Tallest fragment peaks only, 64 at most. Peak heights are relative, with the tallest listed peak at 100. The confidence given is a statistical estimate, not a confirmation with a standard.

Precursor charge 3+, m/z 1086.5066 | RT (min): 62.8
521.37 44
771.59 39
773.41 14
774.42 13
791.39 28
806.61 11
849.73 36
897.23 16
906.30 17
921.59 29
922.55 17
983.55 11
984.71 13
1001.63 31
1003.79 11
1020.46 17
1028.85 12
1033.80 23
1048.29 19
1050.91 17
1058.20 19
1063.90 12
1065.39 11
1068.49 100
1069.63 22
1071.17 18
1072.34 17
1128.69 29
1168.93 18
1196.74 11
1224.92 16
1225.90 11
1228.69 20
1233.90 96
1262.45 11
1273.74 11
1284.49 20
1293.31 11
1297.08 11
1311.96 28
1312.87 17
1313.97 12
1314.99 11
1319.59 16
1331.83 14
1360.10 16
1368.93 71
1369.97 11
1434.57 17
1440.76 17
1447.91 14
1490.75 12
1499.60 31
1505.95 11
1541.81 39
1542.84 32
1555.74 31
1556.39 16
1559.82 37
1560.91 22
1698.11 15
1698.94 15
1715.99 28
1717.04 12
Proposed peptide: EIFEGNTPLSEN[+0.9840]DIGVTEDQFDDAVNFLK (tentative)
Peak annotations: 521.37 y4 | 771.59 y13++ | 773.41 b7-H2O | 791.39 b7 | 806.61 y7 | 849.73 y15++ | 897.23 y16-H2O++ | 906.30 y16++ | 921.59 y8 | 922.55 y8 isotope | 983.55 b9-H2O | 1001.63 b9 | 1068.49 y9 | 1069.63 y9 isotope | 1196.74 y10 | 1233.90 y22++ | 1284.49 b23++ or y23++ | 1311.96 y11 | 1312.87 y11 isotope | 1319.59 b24++ | 1368.93 b25++ | 1440.76 y12 | 1447.91 b13 | 1490.75 b27-H2O++ | 1541.81 y13 | 1542.84 y13 isotope

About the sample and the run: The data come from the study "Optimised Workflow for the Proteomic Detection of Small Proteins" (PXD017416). Sample: Bacillus subtilis subsp. subtilis str. 168. enzyme=trypsin. The peptide ions were fragmented by CID. Fragments were measured at unit resolution, so match them within 0.5 m/z.